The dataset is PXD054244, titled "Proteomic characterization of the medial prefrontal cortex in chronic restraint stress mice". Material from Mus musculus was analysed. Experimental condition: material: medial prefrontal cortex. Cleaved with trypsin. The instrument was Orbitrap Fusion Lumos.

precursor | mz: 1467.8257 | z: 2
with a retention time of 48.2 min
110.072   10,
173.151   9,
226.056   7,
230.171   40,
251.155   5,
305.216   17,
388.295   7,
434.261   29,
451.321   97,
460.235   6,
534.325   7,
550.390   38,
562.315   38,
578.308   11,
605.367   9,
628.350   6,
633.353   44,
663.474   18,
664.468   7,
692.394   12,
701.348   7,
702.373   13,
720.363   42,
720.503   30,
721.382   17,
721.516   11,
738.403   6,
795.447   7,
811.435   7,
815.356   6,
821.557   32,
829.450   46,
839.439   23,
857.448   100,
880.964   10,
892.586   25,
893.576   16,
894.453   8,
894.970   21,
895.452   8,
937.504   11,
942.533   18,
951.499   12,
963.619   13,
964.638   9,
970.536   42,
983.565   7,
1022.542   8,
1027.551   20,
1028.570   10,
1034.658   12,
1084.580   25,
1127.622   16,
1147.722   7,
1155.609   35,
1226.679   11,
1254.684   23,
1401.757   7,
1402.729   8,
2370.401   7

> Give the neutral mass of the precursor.
2933.637 Da; that is (m/z − 1.00728) times 2.

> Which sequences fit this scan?
[TMTpro]-EQASHLGGAVFSGAGNIAAATGLVK[TMTpro] (confident, 99%)

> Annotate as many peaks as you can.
{"110.072": "H immonium", "305.216": "whole tag", "434.261": "b_1", "451.321": "y_1", "534.325": "a_2", "550.390": "y_2", "562.315": "b_2", "605.367": "a_3", "633.353": "b_3", "663.474": "y_3", "702.373": "b_4-H2O", "720.503": "y_4", "821.557": "y_5", "829.450": "a_5", "839.439": "b_5-H2O", "857.448": "b_5", "892.586": "y_6", "894.453": "b_16²⁺", "942.533": "a_6", "963.619": "y_7", "970.536": "b_6", "1027.551": "b_7", "1034.658": "y_8", "1084.580": "b_8", "1127.622": "a_9", "1147.722": "y_9", "1155.609": "b_9", "1226.679": "a_10", "1254.684": "b_10", "1401.757": "b_11"}

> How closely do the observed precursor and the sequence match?
Theoretical m/z 1467.8183; mass error +5.1 ppm.

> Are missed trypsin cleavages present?
Count: 0.

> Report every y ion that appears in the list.
y1, y2, y3, y4, y5, y6, y7, y8 and y9.